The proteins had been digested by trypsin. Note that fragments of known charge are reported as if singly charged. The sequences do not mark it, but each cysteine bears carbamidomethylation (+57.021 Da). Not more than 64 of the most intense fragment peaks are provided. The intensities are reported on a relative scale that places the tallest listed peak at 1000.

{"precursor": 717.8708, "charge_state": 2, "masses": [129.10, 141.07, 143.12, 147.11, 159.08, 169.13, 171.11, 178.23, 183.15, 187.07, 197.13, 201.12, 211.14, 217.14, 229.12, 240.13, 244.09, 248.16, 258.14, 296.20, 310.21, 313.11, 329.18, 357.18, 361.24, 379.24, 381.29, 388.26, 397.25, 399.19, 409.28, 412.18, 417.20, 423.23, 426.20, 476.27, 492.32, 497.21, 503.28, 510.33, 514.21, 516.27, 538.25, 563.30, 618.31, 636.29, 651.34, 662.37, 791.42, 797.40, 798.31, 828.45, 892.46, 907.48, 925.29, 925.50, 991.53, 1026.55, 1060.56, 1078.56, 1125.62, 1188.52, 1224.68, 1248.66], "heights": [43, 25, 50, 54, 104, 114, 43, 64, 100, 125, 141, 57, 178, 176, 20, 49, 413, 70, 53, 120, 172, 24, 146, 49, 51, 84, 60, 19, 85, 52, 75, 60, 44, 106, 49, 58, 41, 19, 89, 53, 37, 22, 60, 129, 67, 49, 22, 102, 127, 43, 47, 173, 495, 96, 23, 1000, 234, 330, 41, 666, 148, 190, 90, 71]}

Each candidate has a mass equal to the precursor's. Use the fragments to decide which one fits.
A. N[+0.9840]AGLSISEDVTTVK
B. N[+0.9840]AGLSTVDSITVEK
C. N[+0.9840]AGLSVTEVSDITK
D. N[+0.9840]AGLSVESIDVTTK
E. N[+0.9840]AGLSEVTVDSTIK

Answer: C
Series b and y, matched ions: 9 for A, 9 for B, 14 for C, 10 for D and 10 for E.

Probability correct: 0.98
Marked peaks: 1078.56 = y10, 892.46 = y8, 244.09 = b3, 991.53 = y9, 329.18 = a4, 563.30 = y5, 791.42 = y7, 187.07 = b2, 159.08 = a2, 662.37 = y6, 1248.66 = y12, 248.16 = y2, 476.27 = y4, 147.11 = y1, 258.14 = int(GLS), 361.24 = y3, 357.18 = b4, 426.20 = b5-H2O, 240.13 = int(GLS-H2O), 417.20 = int(SVTE), 129.10 = y1-H2O, 1060.56 = y10-H2O